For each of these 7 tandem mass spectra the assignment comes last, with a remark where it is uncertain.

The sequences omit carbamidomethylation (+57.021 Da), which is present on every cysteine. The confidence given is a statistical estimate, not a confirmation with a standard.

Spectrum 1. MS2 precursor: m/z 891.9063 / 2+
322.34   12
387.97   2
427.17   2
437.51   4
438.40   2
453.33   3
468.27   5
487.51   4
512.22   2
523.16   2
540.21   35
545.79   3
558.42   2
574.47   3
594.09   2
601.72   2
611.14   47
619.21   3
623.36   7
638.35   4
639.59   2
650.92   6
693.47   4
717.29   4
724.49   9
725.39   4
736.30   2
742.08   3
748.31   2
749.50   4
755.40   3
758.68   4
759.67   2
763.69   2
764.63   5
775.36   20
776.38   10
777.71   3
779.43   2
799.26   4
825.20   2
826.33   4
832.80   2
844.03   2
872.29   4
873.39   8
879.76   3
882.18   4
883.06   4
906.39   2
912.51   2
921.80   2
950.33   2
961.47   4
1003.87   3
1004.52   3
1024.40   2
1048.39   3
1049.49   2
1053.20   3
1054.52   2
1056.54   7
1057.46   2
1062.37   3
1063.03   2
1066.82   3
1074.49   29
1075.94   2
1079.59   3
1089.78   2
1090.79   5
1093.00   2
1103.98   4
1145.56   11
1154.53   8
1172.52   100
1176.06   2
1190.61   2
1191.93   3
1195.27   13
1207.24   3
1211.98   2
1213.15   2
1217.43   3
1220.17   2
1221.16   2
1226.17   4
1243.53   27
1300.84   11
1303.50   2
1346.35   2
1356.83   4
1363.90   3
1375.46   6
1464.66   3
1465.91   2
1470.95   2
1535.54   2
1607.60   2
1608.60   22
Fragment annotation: {"y(2)": 322.34, "y(5)": 623.36, "y(6)": 724.49, "y(8)": 1004.52, "y(10)": 1172.52, "y(11)": 1243.53, "b(4)": 427.17, "b(5)": 540.21, "b(6)": 611.14, "b(8)": 779.43, "b(12)": 1217.43, "b(15)": 1608.60, "y(7)-H2O": 873.39, "y(8)-H3PO4": 906.39, "y(10)-H3PO4": 1074.49, "y(10)-H2O": 1154.53, "y(11)-H3PO4": 1145.56, "b(10)-H3PO4": 961.47, "b(11)-H3PO4": 1062.37, "a(5)": 512.22, "y(6) isotope": 725.39}
Peptide matches:
1. (ac)-AAQNLAPALS(ph)TGEDFR - 0.95
Precursor mass error: -0.3 ppm; Backbone bonds with an ion: 9 of 15; Neutral mass: 1781.798 Da

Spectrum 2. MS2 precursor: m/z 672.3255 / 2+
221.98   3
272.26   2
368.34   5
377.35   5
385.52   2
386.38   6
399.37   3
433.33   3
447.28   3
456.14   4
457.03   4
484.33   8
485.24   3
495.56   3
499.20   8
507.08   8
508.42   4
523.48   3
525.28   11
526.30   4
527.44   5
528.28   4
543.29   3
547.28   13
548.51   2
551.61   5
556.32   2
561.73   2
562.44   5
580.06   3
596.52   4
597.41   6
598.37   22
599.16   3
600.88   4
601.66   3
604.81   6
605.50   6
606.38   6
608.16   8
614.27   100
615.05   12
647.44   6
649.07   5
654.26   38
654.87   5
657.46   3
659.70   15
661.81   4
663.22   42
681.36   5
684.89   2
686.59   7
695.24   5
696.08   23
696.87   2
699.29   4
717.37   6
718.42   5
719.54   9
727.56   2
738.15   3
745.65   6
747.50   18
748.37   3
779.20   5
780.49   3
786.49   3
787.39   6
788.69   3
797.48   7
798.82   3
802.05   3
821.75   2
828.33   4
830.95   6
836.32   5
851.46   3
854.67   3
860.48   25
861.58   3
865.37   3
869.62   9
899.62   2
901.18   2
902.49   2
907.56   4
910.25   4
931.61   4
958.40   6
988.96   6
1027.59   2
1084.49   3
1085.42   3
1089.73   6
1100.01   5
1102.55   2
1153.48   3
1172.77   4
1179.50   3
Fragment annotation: {"y(3)": 377.35, "y(5)": 547.28, "y(7)": 747.50, "y(8)": 860.48, "y(9)": 931.61, "y(11)": 1089.73, "b(5)": 484.33, "b(7)": 696.08, "b(8)": 797.48, "b(5)-H3PO4": 386.38, "b(6)-H3PO4": 499.20, "b(7)-H3PO4": 598.37, "b(8)-H3PO4": 699.29, "b(9)-H2O": 836.32, "b(10)-H3PO4": 869.62, "b(12)-H2O": 1179.50, "a(5)": 456.14, "precursor-H2O++": 663.22, "b(5) isotope": 485.24, "y(7) isotope": 748.37, "y(8) isotope": 861.58}
Peptide matches:
1. S(ph)STGALVTGLTEK - 0.70
2. SS(ph)TGALVTGLTEK - 0.25
The fragments leave the site open.
Neutral mass: 1342.636 Da

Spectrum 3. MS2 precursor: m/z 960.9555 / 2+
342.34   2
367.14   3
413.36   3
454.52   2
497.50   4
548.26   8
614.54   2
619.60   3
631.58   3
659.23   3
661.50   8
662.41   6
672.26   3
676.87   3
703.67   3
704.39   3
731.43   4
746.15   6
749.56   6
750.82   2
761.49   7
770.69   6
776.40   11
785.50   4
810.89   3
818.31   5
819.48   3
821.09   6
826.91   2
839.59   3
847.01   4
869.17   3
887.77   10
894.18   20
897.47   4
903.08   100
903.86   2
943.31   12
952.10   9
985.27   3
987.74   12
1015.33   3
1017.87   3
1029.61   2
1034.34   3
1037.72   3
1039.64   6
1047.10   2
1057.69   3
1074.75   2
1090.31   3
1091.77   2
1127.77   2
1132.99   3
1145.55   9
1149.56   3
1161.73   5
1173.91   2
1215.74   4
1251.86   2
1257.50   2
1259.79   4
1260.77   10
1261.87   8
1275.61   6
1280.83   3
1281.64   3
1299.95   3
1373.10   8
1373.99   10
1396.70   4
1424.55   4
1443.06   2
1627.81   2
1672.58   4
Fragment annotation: {"y(5)": 548.26, "y(6)": 661.50, "y(7)": 776.40, "y(13)": 1396.70, "b(5)": 454.52, "b(8)": 749.56, "b(12)": 1145.55, "b(13)": 1260.77, "b(14)": 1373.99, "b(18)++": 887.77, "y(12)-H3PO4": 1161.73, "b(8)-H2O": 731.43, "b(14)-H3PO4": 1275.61, "b(17)-H2O": 1627.81, "a(6)": 497.50, "precursor-H2O++": 952.10, "b(13) isotope": 1261.87}
Peptide matches:
1. ALVGLAHSS(ph)SAADISNAEK - 0.40
2. ALVGLAHSSS(ph)AADISNAEK - 0.40
3. ALVGLAHS(ph)SSAADISNAEK - 0.15
The fragments leave the site open.
Neutral mass: 1919.896 Da

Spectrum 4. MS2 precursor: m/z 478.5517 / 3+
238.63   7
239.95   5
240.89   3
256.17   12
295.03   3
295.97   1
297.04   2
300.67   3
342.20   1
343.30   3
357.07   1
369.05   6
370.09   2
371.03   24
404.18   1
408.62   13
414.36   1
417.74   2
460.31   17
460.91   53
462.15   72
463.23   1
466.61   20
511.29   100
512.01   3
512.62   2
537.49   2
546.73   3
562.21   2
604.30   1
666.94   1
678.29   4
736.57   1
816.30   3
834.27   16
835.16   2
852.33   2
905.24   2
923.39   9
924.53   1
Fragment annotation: {"y(3)": 343.30, "y(5)": 511.29, "y(5)++": 256.17, "y(10)": 924.53, "b(7)": 678.29, "b(9)": 852.33, "b(10)": 923.39, "b(10)++": 462.15, "b(9)-H2O": 834.27, "b(9)-H2O isotope": 835.16}
Peptide matches:
1. SSS(ph)PAPASSAPAPAR - 0.55
2. S(ph)SSPAPASSAPAPAR - 0.25
3. SS(ph)SPAPASSAPAPAR - 0.15
The fragments leave the site open.
Neutral mass: 1432.633 Da

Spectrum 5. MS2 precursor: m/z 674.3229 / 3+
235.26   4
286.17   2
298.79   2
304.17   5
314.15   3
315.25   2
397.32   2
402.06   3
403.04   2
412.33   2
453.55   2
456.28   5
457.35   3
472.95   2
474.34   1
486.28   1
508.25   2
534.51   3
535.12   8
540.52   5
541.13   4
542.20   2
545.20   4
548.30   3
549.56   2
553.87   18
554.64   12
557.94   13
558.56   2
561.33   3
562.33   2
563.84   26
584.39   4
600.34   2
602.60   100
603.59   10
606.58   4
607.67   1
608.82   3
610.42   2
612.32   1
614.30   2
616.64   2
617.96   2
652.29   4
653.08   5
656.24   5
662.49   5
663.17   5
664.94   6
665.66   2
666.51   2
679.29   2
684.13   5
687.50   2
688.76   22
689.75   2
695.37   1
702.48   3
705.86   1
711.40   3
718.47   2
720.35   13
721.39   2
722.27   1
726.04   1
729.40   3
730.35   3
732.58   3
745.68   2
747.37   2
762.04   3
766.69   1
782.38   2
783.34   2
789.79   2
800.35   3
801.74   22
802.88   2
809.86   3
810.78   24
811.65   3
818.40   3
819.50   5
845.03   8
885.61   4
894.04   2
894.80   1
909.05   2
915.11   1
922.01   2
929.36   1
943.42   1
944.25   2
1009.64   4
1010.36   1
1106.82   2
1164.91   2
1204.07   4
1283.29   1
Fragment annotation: {"y(4)": 456.28, "y(5)": 584.39, "y(10)": 1009.64, "y(11)": 1106.82, "y(11)++": 553.87, "y(12)++": 602.60, "y(14)++": 688.76, "y(15)++": 762.04, "y(16)++": 810.78, "y(17)++": 894.04, "b(2)": 235.26, "b(7)": 818.40, "y(16)-H2O++": 801.74, "y(17)-H3PO4++": 845.03, "y(17)-H3PO4+++": 563.84, "b(3)-H3PO4": 304.17, "b(5)-H3PO4": 548.30, "b(7)-H3PO4": 720.35, "b(7)-H2O": 800.35, "b(7)-H3PO4 isotope": 721.39}
Peptide matches:
1. SM(ox)S(ph)PFTAPPPAGTVKPPSR - 0.98
Precursor mass error: -1.0 ppm; Backbone bonds with an ion: 9 of 18; Neutral mass: 2019.947 Da

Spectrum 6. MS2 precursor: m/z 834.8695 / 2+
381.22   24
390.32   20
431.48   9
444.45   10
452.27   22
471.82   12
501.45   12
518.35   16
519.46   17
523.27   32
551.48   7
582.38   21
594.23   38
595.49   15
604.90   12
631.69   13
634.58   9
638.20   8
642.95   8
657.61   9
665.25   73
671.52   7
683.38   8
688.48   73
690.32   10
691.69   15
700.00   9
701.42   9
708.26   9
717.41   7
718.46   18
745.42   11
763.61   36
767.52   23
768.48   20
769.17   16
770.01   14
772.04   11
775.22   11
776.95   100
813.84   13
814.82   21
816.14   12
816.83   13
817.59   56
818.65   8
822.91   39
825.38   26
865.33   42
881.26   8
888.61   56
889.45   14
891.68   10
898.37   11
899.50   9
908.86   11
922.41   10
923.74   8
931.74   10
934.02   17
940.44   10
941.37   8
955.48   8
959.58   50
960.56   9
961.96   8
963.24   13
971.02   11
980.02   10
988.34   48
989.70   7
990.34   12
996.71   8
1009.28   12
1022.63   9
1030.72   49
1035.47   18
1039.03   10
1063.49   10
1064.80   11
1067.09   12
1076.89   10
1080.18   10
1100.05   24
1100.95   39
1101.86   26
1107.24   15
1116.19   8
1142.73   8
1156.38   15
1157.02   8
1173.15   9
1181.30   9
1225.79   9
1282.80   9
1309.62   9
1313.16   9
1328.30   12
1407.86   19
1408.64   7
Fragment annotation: {"y(3)": 390.32, "y(4)": 518.35, "y(6)": 688.48, "y(7)": 817.59, "y(8)": 888.61, "y(9)": 959.58, "y(10)": 1030.72, "y(11)++": 551.48, "b(16)": 1407.86, "y(6)-NH3": 671.52, "y(13)-H2O": 1225.79, "y(14)-H2O": 1282.80, "b(10)-H3PO4": 683.38, "y(7) isotope": 818.65, "y(8) isotope": 889.45, "y(9) isotope": 960.56}
Peptide matches:
1. S(ph)SGGGAAAAAAEGLQQSR - 0.80
2. SS(ph)GGGAAAAAAEGLQQSR - 0.15
The fragments leave the site open.
Neutral mass: 1667.724 Da

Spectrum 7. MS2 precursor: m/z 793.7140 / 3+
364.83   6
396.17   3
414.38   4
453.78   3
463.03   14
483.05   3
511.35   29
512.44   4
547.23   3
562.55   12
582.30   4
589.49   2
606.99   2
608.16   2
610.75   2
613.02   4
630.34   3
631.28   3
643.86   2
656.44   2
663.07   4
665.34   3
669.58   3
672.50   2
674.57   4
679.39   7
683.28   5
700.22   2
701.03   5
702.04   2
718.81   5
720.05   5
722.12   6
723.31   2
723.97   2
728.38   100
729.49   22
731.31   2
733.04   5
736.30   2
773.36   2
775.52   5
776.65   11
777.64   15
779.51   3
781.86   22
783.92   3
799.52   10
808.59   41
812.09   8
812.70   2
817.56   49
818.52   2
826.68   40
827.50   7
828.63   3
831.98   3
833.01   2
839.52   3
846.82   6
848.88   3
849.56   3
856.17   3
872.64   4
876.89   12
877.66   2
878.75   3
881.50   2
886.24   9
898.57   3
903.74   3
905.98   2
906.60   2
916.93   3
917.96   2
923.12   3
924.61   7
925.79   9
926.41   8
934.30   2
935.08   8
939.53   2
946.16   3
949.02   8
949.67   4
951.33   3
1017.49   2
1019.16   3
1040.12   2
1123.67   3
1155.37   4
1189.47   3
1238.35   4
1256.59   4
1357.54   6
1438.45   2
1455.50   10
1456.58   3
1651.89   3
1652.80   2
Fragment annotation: {"y(7)": 631.28, "y(8)": 728.38, "y(10)": 898.57, "y(13)": 1123.67, "y(13)++": 562.55, "y(14)++": 613.02, "y(17)++": 775.52, "y(18)++": 831.98, "y(20)++": 925.79, "b(5)": 630.34, "b(10)": 1155.37, "b(11)": 1256.59, "b(15)++": 776.65, "b(16)": 1651.89, "b(16)++": 826.68, "b(19)++": 946.16, "y(10)-NH3": 881.50, "b(16)-H3PO4++": 777.64, "b(16)-H2O++": 817.56, "b(4)-H2O or y(17)-H2O+++": 511.35, "y(8) isotope": 729.49, "b(16) isotope": 1652.80}
Peptide matches:
1. T(ph)PSYTSLHTSTPGAAVPAAAATAR - 0.50
2. TPSY(ph)TSLHTSTPGAAVPAAAATAR - 0.35
3. TPS(ph)YTSLHTSTPGAAVPAAAATAR - 0.10
The fragments leave the site open.
Neutral mass: 2378.120 Da

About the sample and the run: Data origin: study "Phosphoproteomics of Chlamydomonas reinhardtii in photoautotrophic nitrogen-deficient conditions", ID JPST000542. Phosphopeptide-enriched digests of Chlamydomonas cells analysed by LC-MS/MS on an LTQ Orbitrap. Cleavage enzyme: trypsin. Mass spectrometer: LTQ Orbitrap. MS2 resolution: low (0.5 m/z tolerance).